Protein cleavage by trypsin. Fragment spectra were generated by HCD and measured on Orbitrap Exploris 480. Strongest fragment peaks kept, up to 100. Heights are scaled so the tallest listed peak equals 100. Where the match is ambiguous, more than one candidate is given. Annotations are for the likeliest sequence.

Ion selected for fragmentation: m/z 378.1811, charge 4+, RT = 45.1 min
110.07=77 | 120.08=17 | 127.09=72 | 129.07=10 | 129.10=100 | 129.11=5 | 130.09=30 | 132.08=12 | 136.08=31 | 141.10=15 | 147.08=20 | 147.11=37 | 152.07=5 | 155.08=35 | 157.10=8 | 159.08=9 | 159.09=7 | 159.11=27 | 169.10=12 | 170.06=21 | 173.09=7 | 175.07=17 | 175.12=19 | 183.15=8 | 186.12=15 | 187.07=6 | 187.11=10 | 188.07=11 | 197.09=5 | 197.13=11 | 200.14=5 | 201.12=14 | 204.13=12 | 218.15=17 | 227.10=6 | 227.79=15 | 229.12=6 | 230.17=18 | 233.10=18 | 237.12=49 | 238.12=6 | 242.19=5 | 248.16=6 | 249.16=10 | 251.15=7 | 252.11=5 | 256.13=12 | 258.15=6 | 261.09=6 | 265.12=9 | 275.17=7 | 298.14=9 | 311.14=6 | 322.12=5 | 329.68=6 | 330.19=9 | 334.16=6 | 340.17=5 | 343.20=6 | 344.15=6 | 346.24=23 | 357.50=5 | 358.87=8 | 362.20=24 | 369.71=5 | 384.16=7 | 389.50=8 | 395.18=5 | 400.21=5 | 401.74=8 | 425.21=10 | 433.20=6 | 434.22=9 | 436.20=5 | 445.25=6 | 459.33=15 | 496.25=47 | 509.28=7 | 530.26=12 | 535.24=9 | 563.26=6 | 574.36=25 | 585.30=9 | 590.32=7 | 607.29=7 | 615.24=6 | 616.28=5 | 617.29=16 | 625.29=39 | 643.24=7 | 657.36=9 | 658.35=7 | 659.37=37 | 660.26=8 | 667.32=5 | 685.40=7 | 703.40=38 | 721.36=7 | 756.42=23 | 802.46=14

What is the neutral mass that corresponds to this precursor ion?
With 1.00728 as the proton mass, (m/z − 1.00728) × 4 = 1508.695 Da.

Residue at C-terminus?
Lysine, written K.

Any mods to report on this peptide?
Yep: carbamidomethylation on C9.

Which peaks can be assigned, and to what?
y1+ +K at 147.11 | y2+ +G at 204.13 | y3+ +A at 275.17 | y5+ +C(cam)Q at 563.26 | y9++ at 535.24 | y10+++ +N at 395.18 | b11+++ at 436.20 | y1-H2O+ at 129.10 | y1-NH3+ at 130.09 | y2-NH3+ at 187.11 | y3-NH3+ at 258.15 | b2-NH3+ at 197.09 | a2+ at 186.12 | immonium H at 110.07

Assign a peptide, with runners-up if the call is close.
NVLNHMTHC(cam)QAGK
Certainty: 0.99
Likely also present: GPSSVEDIKAK (3+, m/z 377.54): b2+ at 155.08 | y2+ at 218.15 | y3+ at 346.24 | y4+ at 459.33 | y5+ at 574.36 | y6+ at 703.40 | y7+ at 802.46